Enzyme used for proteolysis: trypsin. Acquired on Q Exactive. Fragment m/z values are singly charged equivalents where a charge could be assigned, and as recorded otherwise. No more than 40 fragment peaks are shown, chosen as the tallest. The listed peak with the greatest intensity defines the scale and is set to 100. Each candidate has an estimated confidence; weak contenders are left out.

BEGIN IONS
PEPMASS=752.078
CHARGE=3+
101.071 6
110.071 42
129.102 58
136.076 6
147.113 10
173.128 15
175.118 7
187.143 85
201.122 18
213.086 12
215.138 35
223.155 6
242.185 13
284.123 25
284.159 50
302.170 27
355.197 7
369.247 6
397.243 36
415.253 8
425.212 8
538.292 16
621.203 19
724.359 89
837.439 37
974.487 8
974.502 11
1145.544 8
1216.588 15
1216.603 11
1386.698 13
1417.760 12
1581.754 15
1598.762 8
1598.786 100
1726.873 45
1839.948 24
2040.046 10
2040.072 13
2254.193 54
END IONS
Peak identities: y1 (175.118); y3 (425.212); y4 (538.292); y6 (724.359); y7 (837.439); y8 (974.502); y11 (1216.603); y13 (1386.698); y15 (1598.786); y16 (1726.873); y17 (1839.948); y19 (2040.072); b2 (215.138); b3 (302.170); b4 (415.253); b14 (1417.760); y15-NH3 (1581.754); b3-H2O (284.159); b4-H2O (397.243); a2 (187.143); precursor (2254.193); internal-LS-CO (173.128); internal-LS (201.122); internal-PD (213.086); internal-IK (242.185); internal-PDA (284.123); immonium H (110.071); immonium Y (136.076)
Rank 1: TLSIIKPDAVAGNHIGEIYSR
Chance of being right: 99%
Elemental formula: C100H164N28O31 | Matched intensity: 84% | Backbone bonds with an ion: 13 of 20 | Observed mass: 2253.212 Da | Order taken from the database: T1-L2, P7-D8, A9-V10, A11-N13, G16-E17, Y19-S20